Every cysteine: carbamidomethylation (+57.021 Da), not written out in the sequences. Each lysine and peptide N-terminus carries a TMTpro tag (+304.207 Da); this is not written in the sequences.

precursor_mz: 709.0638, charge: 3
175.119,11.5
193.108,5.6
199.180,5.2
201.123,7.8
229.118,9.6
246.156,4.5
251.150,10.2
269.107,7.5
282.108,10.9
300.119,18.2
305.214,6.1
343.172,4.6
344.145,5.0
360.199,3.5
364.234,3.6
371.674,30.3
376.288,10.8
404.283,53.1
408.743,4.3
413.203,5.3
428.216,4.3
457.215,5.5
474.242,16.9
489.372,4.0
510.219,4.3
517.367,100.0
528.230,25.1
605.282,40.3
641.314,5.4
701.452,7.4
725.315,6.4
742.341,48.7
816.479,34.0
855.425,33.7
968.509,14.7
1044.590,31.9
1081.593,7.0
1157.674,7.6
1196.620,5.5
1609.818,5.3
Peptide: VLPSDLDLLLHMNNAR (confidence 99%)
Modified residues: only the fixed ones
Formula: C87[13C]7H158N24[15N]2O27S
Mass error: +0.5 ppm
Bond coverage: 14 of 15
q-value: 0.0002
From protein: Protein THEM6 (Them6, Q5XIE1)
Species: Rattus norvegicus
Explained peaks: y1 at 175.119, internal DL-CO at 201.123, internal DL at 229.118, y2 at 246.156, internal LH at 251.150, internal HM at 269.107, internal PSD-H2O at 282.108, internal PSD at 300.119, cleaved tag at 305.214, y3-NH3 at 343.172, internal DLD at 344.145, y3 at 360.199, internal LLH at 364.234, y6²⁺ at 371.674, a1 at 376.288, b1 at 404.283, internal LPSD at 413.203, y7²⁺ at 428.216, y4-NH3 at 457.215, y4 at 474.242, a2 at 489.372, b2 at 517.367, internal PSDLD at 528.230, y5 at 605.282, internal PSDLDL at 641.314, b4 at 701.452, y6-NH3 at 725.315, y6 at 742.341, b5 at 816.479, y7 at 855.425, y8 at 968.509, b7 at 1044.590, y9 at 1081.593, b8 at 1157.674, y10 at 1196.620

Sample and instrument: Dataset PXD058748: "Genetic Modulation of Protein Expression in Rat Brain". In terms of species, the sample is from Rattus norvegicus. Recorded for this sample: material: whole brain. Enzyme used for proteolysis: trypsin. Acquisition: HCD on Orbitrap Fusion.